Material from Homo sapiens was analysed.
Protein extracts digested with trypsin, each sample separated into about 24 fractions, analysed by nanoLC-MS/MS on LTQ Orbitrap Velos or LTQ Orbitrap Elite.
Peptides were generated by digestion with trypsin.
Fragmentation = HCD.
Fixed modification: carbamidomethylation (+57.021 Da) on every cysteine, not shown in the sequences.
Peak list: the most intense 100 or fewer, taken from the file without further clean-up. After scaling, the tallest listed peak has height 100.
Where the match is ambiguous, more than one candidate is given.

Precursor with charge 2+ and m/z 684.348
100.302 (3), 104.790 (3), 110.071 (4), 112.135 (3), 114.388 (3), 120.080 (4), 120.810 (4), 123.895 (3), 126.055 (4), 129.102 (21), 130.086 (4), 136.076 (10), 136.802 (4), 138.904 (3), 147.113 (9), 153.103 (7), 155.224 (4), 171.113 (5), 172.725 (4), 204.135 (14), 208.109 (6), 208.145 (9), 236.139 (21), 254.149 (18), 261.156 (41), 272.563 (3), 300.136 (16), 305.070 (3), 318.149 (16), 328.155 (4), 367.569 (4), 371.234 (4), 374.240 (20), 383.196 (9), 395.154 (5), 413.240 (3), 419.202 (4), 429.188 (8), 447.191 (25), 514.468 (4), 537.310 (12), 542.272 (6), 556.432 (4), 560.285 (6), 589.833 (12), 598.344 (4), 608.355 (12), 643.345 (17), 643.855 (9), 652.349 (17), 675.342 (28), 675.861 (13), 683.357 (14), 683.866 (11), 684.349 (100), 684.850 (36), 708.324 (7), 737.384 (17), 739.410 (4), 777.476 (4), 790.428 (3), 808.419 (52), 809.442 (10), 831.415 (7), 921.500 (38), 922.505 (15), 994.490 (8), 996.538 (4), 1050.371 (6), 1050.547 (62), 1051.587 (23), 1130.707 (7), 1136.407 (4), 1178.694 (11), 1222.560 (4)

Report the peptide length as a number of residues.
It has 12 residues.

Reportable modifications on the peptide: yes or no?
Yes. Present: acetylation on the N-terminus and oxidation on M1.

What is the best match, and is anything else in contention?
[Acetyl]-M[Oxidation]KEIAEAYLGGK, almost certain, 99%

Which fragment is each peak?
129.102: y1-H2O+, 130.086: y1-NH3+, 136.076: imm Y, 147.113: y1+, 171.113: int(LG), 204.135: y2+, 254.149: b2-CH4SO+, 261.156: y3+, 300.136: b2-H2O+, 318.149: b2+, 374.240: y4+, 383.196: b3-CH4SO+, 419.202: a3+, 447.191: b3+, 537.310: y5+, 542.272: b4-H2O+, 589.833: y11++, 652.349: prec-CH4SO++, 675.342: prec-H2O++, 684.349: prec++, 684.850: prec++ isotope, 737.384: y7+, 808.419: y8+, 921.500: y9+, 922.505: y9+ isotope, 1050.547: y10+

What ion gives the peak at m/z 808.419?
m/z 808.419: y8+, the last 8 residues (AEAYLGGK), charge 1+.